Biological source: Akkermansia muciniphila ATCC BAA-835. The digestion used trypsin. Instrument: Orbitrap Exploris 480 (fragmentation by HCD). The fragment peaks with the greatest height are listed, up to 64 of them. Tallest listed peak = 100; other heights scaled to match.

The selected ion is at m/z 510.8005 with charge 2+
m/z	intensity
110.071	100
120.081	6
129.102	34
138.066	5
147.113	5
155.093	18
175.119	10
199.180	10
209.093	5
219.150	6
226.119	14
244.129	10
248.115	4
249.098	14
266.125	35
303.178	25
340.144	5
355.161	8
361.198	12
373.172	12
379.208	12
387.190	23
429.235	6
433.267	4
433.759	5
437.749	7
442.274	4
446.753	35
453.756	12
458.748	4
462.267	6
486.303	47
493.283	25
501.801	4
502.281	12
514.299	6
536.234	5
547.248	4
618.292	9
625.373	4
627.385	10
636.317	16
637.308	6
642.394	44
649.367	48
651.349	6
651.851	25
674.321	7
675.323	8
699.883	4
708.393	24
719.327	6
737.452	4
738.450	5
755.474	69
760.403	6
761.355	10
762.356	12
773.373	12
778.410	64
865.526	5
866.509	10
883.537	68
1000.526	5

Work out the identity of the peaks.
imm. H (110.071) | y1-H2O (129.102) | y1 (147.113) | b2-H2O (248.115) | b2-NH3 (249.098) | b2 (266.125) | b3-H2O (361.198) | b3 (379.208) | b7-NH3++ (429.235) | y7-H2O++ (433.267) | y7-NH3++ (433.759) | b7++ (437.749) | y7++ (442.274) | p-H2O++ (501.801) | y5-NH3 (625.373) | y5 (642.394) | y6-NH3 (738.450) | y6 (755.474) | y7-H2O (865.526) | y7-NH3 (866.509) | y7 (883.537)

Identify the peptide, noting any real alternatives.
HQIPRLEK, probability 0.95

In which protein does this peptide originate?
Large ribosomal subunit protein uL5 (rplE, B2UQM3), residues 28 to 35.

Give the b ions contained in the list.
b2, b3 and b7.

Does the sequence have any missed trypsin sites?
The sequence shows 1: after R5.